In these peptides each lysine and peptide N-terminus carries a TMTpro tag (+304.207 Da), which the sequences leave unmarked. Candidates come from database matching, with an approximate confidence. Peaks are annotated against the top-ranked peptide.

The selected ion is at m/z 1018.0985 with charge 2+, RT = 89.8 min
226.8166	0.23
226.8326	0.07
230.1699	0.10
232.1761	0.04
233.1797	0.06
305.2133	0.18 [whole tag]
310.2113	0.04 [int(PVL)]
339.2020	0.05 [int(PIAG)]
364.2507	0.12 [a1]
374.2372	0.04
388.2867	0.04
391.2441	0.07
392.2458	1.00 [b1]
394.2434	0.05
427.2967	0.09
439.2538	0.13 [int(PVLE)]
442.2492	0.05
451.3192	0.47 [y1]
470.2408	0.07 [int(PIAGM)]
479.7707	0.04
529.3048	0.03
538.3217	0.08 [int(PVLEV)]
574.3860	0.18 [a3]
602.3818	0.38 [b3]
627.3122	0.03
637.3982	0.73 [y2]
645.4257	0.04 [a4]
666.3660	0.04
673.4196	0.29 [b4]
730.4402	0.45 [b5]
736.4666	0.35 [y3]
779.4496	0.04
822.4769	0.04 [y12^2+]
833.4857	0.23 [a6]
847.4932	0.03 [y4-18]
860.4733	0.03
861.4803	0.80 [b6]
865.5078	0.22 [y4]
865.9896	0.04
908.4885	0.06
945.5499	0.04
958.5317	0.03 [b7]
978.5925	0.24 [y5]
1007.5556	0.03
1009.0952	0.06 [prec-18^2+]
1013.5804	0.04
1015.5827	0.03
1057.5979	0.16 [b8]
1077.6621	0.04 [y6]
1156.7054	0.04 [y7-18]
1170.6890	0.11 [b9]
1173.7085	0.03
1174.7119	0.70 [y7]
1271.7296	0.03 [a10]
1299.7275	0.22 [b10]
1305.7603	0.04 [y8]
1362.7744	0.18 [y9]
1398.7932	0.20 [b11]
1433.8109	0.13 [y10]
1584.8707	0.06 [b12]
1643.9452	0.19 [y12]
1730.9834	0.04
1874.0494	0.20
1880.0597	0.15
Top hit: SPIAGMPVLEVWK, almost certain
Chemical formula: C83[13C]14H157N17[15N]4O23S; Theoretical neutral mass: 2034.1833 Da; Intensity explained: 83%; Backbone bonds with an ion: 11 of 12; Neutral mass: 2034.182 Da; Residues whose order the peaks leave open: P2-I3

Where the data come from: The peptides result from digestion with trypsin. Recorded on Orbitrap Fusion Lumos.